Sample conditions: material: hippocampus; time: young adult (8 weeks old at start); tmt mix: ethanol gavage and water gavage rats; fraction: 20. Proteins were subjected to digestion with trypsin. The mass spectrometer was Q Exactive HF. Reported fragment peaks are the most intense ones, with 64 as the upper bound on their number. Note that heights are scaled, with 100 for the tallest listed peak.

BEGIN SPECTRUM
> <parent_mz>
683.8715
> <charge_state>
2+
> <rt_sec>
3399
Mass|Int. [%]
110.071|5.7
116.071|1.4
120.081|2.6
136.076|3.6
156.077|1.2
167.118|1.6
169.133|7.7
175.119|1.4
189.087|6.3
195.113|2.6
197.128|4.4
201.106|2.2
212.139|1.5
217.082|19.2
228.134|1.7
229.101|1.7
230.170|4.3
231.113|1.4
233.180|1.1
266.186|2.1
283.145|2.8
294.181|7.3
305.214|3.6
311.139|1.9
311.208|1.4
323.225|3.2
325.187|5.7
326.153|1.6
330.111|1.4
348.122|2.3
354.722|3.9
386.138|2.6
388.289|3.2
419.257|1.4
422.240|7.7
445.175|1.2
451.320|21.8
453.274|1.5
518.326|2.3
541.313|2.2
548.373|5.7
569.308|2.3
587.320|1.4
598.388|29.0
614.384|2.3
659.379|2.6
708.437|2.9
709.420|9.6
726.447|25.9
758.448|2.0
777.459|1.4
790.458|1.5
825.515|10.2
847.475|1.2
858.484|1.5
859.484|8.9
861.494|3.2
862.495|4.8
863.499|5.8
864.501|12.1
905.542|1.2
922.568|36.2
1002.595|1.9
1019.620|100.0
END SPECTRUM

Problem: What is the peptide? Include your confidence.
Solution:
- SEMPPVQFK[TMTpro] (prob. 0.99)

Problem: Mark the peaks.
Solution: 451.32 (y1) | 598.39 (y2) | 726.45 (y3) | 825.52 (y4) | 922.57 (y5) | 1019.62 (y6) | 217.08 (b2) | 348.12 (b3) | 445.18 (b4) | 708.44 (y3-H2O) | 709.42 (y3-NH3) | 905.54 (y5-NH3) | 453.27 (y5-NH3(2+)) | 1002.60 (y6-NH3) | 330.11 (b3-H2O) | 189.09 (a2) | 167.12 (internal-PP-CO) | 169.13 (internal-PV-CO) | 195.11 (internal-PP) | 197.13 (internal-PV) | 201.11 (internal-MP-CO) | 228.13 (internal-VQ) | 229.10 (internal-MP) | 294.18 (internal-PPV) | 325.19 (internal-PVQ) | 326.15 (internal-MPP) | 422.24 (internal-PPVQ) | 569.31 (internal-PPVQF) | 120.08 (imm(F)) | 305.21 (cleaved tag)

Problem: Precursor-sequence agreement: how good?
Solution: Theoretical m/z 683.8716; mass error -0.2 ppm.

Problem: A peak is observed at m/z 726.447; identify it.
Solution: m/z 726.447 is identified as y3, representing the last 3 residues (QFK), charge 1+.